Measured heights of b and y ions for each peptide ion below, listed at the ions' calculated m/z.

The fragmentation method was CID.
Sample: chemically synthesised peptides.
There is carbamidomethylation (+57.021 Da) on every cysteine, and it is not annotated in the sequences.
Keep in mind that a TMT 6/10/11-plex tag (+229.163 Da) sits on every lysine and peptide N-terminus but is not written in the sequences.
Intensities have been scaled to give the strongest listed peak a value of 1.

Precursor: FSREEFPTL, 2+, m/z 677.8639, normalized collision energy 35
233.150, 0.06 y2 / 330.202, 0.29 y3 / 375.211, 0.16 b4++ / 377.239, 0.08 b1
439.732, 1.00 b5++ / 464.271, 0.05 b2 / 477.271, 0.12 y4 / 513.266, 0.62 b6++
561.793, 0.60 b7++ / 612.317, 0.53 b8++ / 620.372, 0.13 b3 / 749.414, 0.09 b4
878.457, 0.39 b5 / 891.457, 0.04 y7 / 978.489, 0.15 y8 / 1025.525, 0.53 b6
1223.626, 0.02 b8

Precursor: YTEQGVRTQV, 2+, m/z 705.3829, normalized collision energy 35
393.234, 0.22 b1 / 394.225, 0.07 y7++ / 494.281, 0.15 b2 / 503.294, 0.11 y4
532.290, 0.59 b7++ / 582.814, 0.26 b8++ / 602.362, 0.07 y5 / 623.324, 0.52 b3
646.843, 1.00 b9++ / 659.383, 0.26 y6 / 751.382, 0.22 b4 / 787.442, 0.48 y7
808.404, 0.19 b5 / 907.472, 0.37 b6 / 916.485, 0.11 y8 / 1017.532, 0.44 y9

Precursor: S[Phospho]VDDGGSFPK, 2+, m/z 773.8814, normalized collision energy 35
376.276, 0.17 y1 / 397.169, 0.09 b1 / 473.328, 0.65 y2 / 575.801, 0.01 y9++
611.264, 0.23 b3 / 620.397, 0.16 y3 / 707.429, 0.21 y4 / 726.291, 0.86 b4
764.450, 0.49 y5 / 783.312, 0.02 b5 / 821.472, 1.00 y6 / 840.334, 0.05 b6
927.366, 0.02 b7 / 936.499, 0.50 y7 / 1051.526, 0.14 y8 / 1074.434, 0.08 b8
1150.594, 0.11 y9 / 1171.487, 0.04 b9

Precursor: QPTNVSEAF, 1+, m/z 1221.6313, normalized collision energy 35
358.229, 0.13 b1 / 455.282, 0.02 b2 / 556.329, 0.06 b3 / 670.372, 0.37 b4
769.441, 0.57 b5 / 856.473, 0.23 b6 / 864.410, 0.36 y8 / 985.515, 0.88 b7
1056.552, 1.00 b8

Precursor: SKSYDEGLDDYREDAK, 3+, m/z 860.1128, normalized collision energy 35
317.202, 0.02 b1 / 376.276, 0.20 y1 / 447.313, 0.35 y2 / 505.777, 1.00 y6++
520.295, 0.09 b5++ / 562.340, 0.07 y3 / 563.291, 0.19 y7++ / 584.816, 0.03 b6++
613.327, 0.03 b7++ / 620.804, 0.02 y8++ / 669.869, 0.03 b8++ / 674.460, 0.06 b2
677.346, 0.03 y9++ / 691.382, 0.10 y4 / 705.857, 0.17 y10++ / 727.382, 0.09 b9++
761.492, 0.19 b3 / 770.378, 0.49 y11++ / 784.896, 0.11 b10++ / 827.892, 0.45 y12++
847.484, 0.04 y5 / 924.555, 0.03 b4 / 944.478, 0.04 b12++ / 952.939, 0.02 y14++
1008.999, 0.01 b13++ / 1010.547, 0.05 y6 / 1039.582, 0.37 b5 / 1066.513, 0.40 b14++
1102.031, 0.03 b15++ / 1125.574, 0.03 y7 / 1131.568, 0.03 y15++ / 1168.625, 0.08 b6
1225.646, 0.01 b7 / 1453.757, 0.12 b9 / 1539.749, 0.02 y11 / 1568.784, 0.28 b10

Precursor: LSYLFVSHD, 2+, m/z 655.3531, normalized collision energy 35
229.106, 0.02 y4++ / 271.104, 0.26 y2 / 343.254, 0.16 b1 / 358.136, 0.33 y3
359.182, 0.06 y6++ / 430.286, 0.03 b2 / 457.204, 0.10 y4 / 484.230, 0.16 y8++
588.834, 0.29 b8++ / 593.350, 0.10 b3 / 604.273, 0.53 y5 / 706.434, 0.36 b4
717.357, 0.03 y6 / 853.502, 0.60 b5 / 880.420, 0.02 y7 / 952.570, 1.00 b6
967.452, 0.05 y8 / 1039.603, 0.77 b7

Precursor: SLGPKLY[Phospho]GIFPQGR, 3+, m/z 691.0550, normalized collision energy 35
232.140, 0.03 y2 / 317.202, 0.14 b1 / 360.199, 0.02 y3 / 430.286, 0.17 b2
457.252, 0.58 y4 / 471.313, 0.47 b5++ / 487.308, 0.16 b3 / 527.855, 0.23 b6++
584.361, 0.01 b4 / 604.320, 0.22 y5 / 649.370, 0.21 b7++ / 677.880, 0.10 b8++
717.404, 0.04 y6 / 734.422, 0.46 b9++ / 744.402, 0.09 y10++ / 774.426, 0.15 y7
792.929, 0.30 y11++ / 807.957, 1.00 b10++ / 821.439, 0.34 y12++ / 856.483, 0.02 b11++
877.981, 0.16 y13++ / 920.512, 0.10 b12++ / 941.618, 0.08 b5 / 949.023, 0.22 b13++
1017.455, 0.10 y8 / 1130.539, 0.12 y9 / 1467.838, 0.01 b9

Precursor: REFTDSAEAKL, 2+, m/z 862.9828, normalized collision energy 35
386.271, 0.05 b1 / 439.732, 0.01 b5++ / 489.360, 0.05 y2 / 515.314, 0.03 b2
560.397, 0.22 y3 / 662.382, 0.02 b3 / 689.440, 0.04 y4 / 760.477, 0.03 y5
763.430, 0.03 b4 / 797.435, 0.53 b10++ / 847.509, 1.00 y6 / 878.457, 0.88 b5
962.536, 0.04 y7 / 965.489, 0.03 b6 / 1036.526, 0.03 b7 / 1063.583, 0.02 y8
1165.569, 0.19 b8 / 1210.652, 0.05 y9 / 1236.606, 0.05 b9 / 1339.694, 0.07 y10

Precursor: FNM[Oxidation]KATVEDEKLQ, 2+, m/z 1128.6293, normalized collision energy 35
617.418, 0.20 y3 / 746.461, 1.00 y4 / 861.488, 0.40 y5 / 990.531, 0.20 y6
999.053, 0.40 b11++ / 1055.595, 1.00 b12++ / 1190.647, 0.20 y8 / 1261.684, 0.20 y9
1510.798, 0.60 b9